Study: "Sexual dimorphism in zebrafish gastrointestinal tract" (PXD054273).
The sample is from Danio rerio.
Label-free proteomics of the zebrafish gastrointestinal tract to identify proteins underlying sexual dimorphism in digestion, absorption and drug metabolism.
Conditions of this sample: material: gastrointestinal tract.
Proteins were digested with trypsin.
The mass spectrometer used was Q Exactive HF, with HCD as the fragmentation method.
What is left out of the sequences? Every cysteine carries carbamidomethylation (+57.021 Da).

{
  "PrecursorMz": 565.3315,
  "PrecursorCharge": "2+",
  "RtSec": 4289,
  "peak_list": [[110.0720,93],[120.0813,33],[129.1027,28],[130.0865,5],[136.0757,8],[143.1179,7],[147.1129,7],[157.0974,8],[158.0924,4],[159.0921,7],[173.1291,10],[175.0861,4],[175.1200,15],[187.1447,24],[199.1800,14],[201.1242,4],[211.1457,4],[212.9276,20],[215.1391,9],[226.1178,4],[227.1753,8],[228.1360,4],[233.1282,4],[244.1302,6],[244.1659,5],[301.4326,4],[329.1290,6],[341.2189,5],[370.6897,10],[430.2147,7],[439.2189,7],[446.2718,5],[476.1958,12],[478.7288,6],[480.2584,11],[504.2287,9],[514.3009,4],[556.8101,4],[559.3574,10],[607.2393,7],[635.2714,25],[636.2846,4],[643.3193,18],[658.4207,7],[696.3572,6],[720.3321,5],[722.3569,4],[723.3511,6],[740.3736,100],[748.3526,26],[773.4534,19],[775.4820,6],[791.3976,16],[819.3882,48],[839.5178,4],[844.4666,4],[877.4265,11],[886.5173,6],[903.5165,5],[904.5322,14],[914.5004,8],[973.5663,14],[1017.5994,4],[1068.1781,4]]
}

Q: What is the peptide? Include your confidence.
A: GVSLDVLSALR (near certain, 99%)

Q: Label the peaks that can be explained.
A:
a2 129.1027
y7 773.4534
y1 175.1200
y9 973.5663
y5 559.3574
b2 157.0974
y6 658.4207
b3 244.1302
y4 446.2718
y1-NH3 158.0924
b3-H2O 226.1178

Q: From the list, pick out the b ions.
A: b2 and b3.

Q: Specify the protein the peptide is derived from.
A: Uncharacterized protein si:dkey-250d21.1 (si:dkey-250d21.1, A0A8M1RR96), residues 3500 to 3510.

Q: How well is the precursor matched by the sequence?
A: The deviation from the calculated m/z of 565.3324 is -1.6 ppm.

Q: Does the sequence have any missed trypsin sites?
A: Missed cleavages: none.